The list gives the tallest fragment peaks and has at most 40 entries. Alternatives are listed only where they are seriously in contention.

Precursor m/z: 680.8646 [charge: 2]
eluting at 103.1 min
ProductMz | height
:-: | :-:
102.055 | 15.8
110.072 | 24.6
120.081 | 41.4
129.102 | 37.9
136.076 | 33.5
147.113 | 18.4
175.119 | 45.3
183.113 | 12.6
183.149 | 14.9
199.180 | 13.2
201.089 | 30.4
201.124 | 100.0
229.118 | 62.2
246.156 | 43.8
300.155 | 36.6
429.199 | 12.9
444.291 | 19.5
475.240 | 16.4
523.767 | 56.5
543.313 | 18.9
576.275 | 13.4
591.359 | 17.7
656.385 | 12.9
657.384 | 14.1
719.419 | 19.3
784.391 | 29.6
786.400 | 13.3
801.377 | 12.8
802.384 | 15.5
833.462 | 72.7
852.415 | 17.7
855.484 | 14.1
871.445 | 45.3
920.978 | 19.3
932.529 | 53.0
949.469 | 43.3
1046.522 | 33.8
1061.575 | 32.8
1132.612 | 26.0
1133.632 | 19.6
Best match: DIAEVNQFGVIR (99%)
Chemical formula: C60H97N17O19
Theoretical neutral mass: 1359.7147 Da
Error: -0.0 ppm
Intensity explained: 50%
Bond coverage: 8 of 11
Explained peaks: Imm-E 102.055; Imm-F 120.081; y1 175.119; internal AE 201.089; a2 201.124; b2 229.118; b3 300.155; b4 429.199; y4 444.291; y5 591.359; y6 719.419; y7 833.462; y8 932.529; y9 1061.575; y10 1132.612

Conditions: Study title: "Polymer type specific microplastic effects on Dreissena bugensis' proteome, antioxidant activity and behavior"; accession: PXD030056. Organism: Dreissena rostriformis bugensis. Conditions of this sample: material: digestive gland. Proteolysis was carried out with trypsin. The mass spectrometer was Q Exactive HF-X.